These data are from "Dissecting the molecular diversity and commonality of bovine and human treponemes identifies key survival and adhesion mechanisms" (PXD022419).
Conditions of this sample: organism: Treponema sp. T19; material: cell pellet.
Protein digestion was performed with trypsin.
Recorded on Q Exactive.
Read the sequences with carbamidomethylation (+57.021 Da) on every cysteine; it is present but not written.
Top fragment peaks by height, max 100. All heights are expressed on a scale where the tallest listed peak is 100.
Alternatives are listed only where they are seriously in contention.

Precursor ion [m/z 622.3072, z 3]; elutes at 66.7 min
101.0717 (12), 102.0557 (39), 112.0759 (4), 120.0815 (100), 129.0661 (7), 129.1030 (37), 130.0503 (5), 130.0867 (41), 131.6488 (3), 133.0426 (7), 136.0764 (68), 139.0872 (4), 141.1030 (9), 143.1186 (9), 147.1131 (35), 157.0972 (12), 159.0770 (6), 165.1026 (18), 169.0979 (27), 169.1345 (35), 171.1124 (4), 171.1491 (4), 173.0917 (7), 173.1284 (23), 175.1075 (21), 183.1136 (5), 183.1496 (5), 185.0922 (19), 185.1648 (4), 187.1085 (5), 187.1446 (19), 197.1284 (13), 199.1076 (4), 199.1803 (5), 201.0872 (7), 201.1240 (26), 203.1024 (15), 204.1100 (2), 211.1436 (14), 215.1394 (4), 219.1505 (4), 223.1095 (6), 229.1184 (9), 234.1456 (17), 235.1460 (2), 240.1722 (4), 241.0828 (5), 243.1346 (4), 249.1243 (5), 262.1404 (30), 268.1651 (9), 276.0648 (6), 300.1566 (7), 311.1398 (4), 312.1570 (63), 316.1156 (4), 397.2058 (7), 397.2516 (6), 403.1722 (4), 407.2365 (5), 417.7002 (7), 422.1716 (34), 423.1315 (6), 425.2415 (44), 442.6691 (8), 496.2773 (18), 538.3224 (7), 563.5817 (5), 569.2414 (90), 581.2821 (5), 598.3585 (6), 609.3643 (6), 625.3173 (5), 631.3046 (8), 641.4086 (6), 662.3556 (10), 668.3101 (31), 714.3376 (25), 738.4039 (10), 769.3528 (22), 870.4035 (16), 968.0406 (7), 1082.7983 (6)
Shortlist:
1) IPVDIAEEGATTVFCDK: almost certain, 99%
Modified residues: only the fixed ones; Calculated mass: 1863.8924 Da; Matched intensity: 53%; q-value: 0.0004; Source protein: Beta sliding clamp (HMPREF9195_00790, A0AA87TFA2); Protein positions: 57-73; Neutral mass: 1863.900 Da; Order taken from the database: I1-P2, V3-D4, E8-A10
Fragment assignments:
147.1131,y1+
262.1404,y2+
422.1716,y3+
569.2414,y4+
668.3101,y5+
769.3528,y6+
870.4035,y7+
211.1436,b2+
425.2415,b4+
538.3224,b5+
609.3643,b6+
738.4039,b7+
129.1030,y1-H2O+
130.0867,y1-NH3+
407.2365,b4-H2O+
183.1496,a2+
300.1566,int DIA
312.1570,int PVD
316.1156,int EEG
423.1315,int FCD
496.2773,int PVDIA
625.3173,int PVDIAE
102.0557,imm E
120.0815,imm F
133.0426,imm C(cam)